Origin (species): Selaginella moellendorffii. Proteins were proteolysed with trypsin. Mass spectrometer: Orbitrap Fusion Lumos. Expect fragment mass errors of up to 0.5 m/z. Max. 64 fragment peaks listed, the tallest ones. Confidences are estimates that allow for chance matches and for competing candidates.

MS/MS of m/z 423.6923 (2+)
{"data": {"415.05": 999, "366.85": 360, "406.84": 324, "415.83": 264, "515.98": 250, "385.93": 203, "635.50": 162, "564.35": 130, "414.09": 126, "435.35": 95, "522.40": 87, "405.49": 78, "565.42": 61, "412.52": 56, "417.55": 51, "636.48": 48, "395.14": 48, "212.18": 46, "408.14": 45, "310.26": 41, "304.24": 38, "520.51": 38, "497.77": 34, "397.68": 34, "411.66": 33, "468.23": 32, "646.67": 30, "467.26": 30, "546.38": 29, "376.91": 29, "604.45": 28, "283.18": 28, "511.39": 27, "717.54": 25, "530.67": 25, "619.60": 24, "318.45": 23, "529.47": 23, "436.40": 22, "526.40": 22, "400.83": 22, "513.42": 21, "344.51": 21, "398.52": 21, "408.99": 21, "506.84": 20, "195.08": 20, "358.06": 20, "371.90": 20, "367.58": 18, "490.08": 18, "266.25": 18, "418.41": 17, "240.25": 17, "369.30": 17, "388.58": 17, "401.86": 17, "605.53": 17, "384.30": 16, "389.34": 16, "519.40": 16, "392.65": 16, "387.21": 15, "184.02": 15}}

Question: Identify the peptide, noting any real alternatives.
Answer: NPAEMER
How sure: 0.99

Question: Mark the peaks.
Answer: 212.18 -> b_2 | 283.18 -> b_3 | 304.24 -> y_2 | 366.85 -> y_6++ | 415.05 -> precursor-H2O++ | 435.35 -> y_3 | 436.40 -> y_3 iso1 | 526.40 -> b_5-NH3 | 546.38 -> y_4-H2O | 564.35 -> y_4 | 565.42 -> y_4 iso1 | 635.50 -> y_5 | 636.48 -> y_5 iso1

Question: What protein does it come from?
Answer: ribose-5-phosphate isomerase (SELMODRAFT_448303, D8T6B3), residues 219 to 225.

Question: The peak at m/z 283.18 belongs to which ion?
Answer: At m/z 283.18: b_3, corresponding to the first 3 residues (NPA), charge 1+.